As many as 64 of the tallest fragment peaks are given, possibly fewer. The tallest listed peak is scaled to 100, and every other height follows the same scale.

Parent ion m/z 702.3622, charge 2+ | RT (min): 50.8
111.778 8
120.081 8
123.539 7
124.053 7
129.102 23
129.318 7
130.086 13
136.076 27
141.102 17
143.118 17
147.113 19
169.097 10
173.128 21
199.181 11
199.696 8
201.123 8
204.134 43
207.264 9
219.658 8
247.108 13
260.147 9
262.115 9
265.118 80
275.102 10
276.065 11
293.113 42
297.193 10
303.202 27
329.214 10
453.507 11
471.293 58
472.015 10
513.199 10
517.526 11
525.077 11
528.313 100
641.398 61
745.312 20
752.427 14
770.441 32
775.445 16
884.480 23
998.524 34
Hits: none found
Observed mass: 1402.710 Da

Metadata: The material is from Apis mellifera. The sample: material: crude venom. Enzyme: trypsin. The experiment used Q Exactive HF-X as its mass spectrometer.